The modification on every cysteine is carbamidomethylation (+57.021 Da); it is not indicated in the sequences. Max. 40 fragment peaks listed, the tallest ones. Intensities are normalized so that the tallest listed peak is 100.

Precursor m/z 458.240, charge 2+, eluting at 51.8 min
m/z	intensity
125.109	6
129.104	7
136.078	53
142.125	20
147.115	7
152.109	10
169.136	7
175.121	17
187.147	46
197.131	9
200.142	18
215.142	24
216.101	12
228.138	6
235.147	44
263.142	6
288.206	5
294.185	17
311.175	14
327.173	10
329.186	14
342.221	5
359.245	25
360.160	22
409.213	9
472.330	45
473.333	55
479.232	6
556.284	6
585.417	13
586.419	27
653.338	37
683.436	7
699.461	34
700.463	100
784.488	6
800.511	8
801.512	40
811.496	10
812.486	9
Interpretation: VYPFDFK
Confidence: 0.99
PTMs: none
Chemical formula: C47H62N8O11
Annotated peaks: 129.104 = y(1)-H2O, 136.078 = immonium Y, 147.115 = y(1), 235.147 = a(2), 263.142 = b(2), 294.185 = y(2), 327.173 = y(5)^2, 360.160 = internal-PFD, 409.213 = y(3), 556.284 = y(4), 653.338 = y(5)

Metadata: Cleavage enzyme: trypsin. Setup: Q Exactive HF-X, HCD.